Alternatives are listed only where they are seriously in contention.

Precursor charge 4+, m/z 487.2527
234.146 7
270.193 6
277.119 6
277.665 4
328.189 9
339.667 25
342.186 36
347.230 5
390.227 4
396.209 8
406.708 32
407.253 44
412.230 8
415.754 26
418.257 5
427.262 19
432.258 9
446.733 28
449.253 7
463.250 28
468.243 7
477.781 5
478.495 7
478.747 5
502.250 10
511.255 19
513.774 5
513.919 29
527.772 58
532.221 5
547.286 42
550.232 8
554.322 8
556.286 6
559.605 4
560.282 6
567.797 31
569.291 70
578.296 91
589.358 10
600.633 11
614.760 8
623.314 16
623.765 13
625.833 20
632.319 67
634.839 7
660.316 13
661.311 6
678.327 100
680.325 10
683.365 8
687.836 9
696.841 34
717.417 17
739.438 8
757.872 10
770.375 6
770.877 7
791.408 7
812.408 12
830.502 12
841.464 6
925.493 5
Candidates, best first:
* LRHFEELETIMDREK: secure, 99%
Modifications: none; Elemental formula: C84H136N24O27S; Matched intensity: 80%; Backbone bonds with an ion: 12 of 14; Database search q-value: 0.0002; Protein match: SWI/SNF complex subunit SMARCC1 (Smarcc1, P97496); Protein positions: 910-924; Taxon: Mus musculus; Precursor neutral mass: 1944.982 Da; Residues whose order the peaks leave open: L1-R2, R13-E14
Explained peaks:
y3 432.258
y4 547.286
y5 678.327
y5^2+ 339.667
y6 791.408
y6^2+ 396.209
y7^2+ 446.733
y8^2+ 511.255
y9^2+ 567.797
y10^2+ 632.319
y11^2+ 696.841
y12^2+ 770.375
y12^3+ 513.919
y13^3+ 559.605
b2 270.193
b3 407.253
b4 554.322
b4^2+ 277.665
b5 683.365
b5^2+ 342.186
b6 812.408
b6^2+ 406.708
b7 925.493
b7^2+ 463.250
b8^2+ 527.772
b9^2+ 578.296
b10^2+ 634.839
b12^2+ 757.872
b14^3+ 600.633
y5-18 660.316
y8-18^2+ 502.250
y10-18^2+ 623.314
y11-18^2+ 687.836
b3-17 390.227
b9-18^2+ 569.291
b10-18^2+ 625.833
int FE 277.119
int MDRE 532.221
y12^2+ iso1 770.877

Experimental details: This sample is of Mus musculus origin. Sample conditions: strain: mouse embryonic stem cells; material: nuclear extract; treatment: DSSO cross-linking; extract: anti-ARID1A immunoprecipitation, high-pH reversed-phase fractionated. Protease for the digest: trypsin. How were the spectra acquired? On Orbitrap Fusion Lumos, using CID.